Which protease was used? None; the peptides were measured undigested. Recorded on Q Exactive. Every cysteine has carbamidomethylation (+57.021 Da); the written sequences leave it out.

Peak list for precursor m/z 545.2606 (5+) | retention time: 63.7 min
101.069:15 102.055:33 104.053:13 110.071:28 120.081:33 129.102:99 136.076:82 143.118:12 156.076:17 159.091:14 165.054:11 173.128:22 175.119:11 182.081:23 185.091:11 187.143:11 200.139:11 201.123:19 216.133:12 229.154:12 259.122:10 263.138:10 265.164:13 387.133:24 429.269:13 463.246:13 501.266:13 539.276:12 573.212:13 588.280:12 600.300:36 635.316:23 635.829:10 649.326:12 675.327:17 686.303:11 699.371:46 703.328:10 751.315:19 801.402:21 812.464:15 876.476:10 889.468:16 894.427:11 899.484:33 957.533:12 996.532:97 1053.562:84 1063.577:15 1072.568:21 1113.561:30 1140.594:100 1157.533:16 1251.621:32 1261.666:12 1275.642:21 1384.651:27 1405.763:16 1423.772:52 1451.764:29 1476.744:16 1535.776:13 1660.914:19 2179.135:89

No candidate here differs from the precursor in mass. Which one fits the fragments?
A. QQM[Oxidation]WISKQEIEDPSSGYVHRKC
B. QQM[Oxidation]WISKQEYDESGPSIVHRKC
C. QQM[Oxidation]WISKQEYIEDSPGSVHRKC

B = QQM[Oxidation]WISKQEYDESGPSIVHRKC.

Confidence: confident
Fragment ions: 463.246 y3 +RKC, 600.300 y4 +H, 699.371 y5 +V, 812.464 y6 +I, 899.484 y7 +S, 996.532 y8 +P, 1053.562 y9 +G, 1140.594 y10 +S, 635.316 y11++ +E, 1384.651 y12 +D, 703.328 b5, 588.280 b9++, 1251.621 y11-H2O, 387.133 b3-NH3, 573.212 b4-NH3, 686.303 b5-NH3, 1157.533 b9-H2O, 675.327 a5, 173.128 internal-IS-CO, 185.091 internal-PS, 201.123 internal-IS, 216.133 internal-SK, 102.055 Imm-E, 104.053 Imm-M, 110.071 Imm-H, 136.076 Imm-Y, 159.091 Imm-W